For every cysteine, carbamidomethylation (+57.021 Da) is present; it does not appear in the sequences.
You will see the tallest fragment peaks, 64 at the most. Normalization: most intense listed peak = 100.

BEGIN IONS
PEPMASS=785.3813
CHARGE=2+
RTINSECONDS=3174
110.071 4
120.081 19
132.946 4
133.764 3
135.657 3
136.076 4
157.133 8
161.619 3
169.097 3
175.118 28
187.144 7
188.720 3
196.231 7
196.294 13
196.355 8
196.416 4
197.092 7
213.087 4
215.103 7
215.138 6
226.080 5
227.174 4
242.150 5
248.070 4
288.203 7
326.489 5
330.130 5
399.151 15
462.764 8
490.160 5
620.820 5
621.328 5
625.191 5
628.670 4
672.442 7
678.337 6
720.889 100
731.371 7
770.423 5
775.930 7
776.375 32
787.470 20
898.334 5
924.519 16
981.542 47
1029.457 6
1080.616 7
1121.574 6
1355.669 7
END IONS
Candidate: [Acetyl]-ATDCVGHDVATLLR
ID confidence: more likely than not, 80%
Fragment ions: 981.542 -> y9 | 776.375 -> precursor-H2O^2+ | 175.118 -> y1 | 787.470 -> y7 | 924.519 -> y8 | 462.764 -> y8^2+ | 288.203 -> y2 | 187.144 -> internal-TL-CO | 672.442 -> y6 | 1080.616 -> y10 | 215.103 -> b2 | 1355.669 -> y12 | 197.092 -> b2-H2O | 678.337 -> y12^2+ | 215.138 -> internal-TL | 898.334 -> b8 | 490.160 -> b4 | 620.820 -> y11^2+ | 330.130 -> b3 | 227.174 -> internal-LL | 110.071 -> imm. H

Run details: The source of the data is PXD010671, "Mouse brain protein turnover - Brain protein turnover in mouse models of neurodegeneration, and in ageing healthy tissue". Organism(s): Mus musculus. For digestion, trypsin was used. MS2 spectra: HCD, acquired on Q Exactive.